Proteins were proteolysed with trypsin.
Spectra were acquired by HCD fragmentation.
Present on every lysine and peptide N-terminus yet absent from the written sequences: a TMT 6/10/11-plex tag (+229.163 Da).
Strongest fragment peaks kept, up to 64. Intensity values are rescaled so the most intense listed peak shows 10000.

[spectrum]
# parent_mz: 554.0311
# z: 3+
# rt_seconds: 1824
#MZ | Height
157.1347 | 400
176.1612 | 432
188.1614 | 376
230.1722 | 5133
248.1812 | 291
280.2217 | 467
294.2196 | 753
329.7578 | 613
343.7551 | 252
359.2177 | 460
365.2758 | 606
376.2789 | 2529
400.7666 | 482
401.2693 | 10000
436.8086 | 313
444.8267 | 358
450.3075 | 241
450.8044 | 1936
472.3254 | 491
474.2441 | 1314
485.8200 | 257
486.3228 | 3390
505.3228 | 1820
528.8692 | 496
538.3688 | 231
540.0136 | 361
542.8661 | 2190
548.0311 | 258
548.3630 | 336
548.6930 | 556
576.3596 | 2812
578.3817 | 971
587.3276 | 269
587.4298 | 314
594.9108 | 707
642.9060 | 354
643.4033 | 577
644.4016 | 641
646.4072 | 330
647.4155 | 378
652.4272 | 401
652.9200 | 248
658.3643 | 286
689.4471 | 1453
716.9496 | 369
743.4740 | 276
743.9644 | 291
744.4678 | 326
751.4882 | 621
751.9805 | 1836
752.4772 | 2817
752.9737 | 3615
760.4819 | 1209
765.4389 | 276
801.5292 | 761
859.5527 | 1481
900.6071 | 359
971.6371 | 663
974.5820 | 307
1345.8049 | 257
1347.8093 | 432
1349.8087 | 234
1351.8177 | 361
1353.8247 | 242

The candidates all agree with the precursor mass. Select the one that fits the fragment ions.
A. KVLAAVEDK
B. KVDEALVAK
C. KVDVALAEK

C
b and y ions with a match: 6 for A, 9 for B and 19 for C.

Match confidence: 0.99
Labelled peaks:
| m/z | ion |
|---|---|
| 230.1722 | intact tag |
| 294.2196 | b1++ |
| 343.7551 | b2++ |
| 376.2789 | y1 |
| 401.2693 | b3++ |
| 450.8044 | b4++ |
| 486.3228 | b5++ |
| 505.3228 | y2 |
| 542.8661 | b6++ |
| 548.0311 | parent-H2O+++ |
| 548.3630 | parent-H2O+++ 13C |
| 548.6930 | parent-H2O+++ 13C2 |
| 576.3596 | y3 |
| 578.3817 | b7++ |
| 587.4298 | b1 |
| 642.9060 | b8++ |
| 689.4471 | y4 |
| 760.4819 | y5 |
| 801.5292 | b3 |
| 859.5527 | y6 |
| 900.6071 | b4 |
| 971.6371 | b5 |
| 974.5820 | y7 |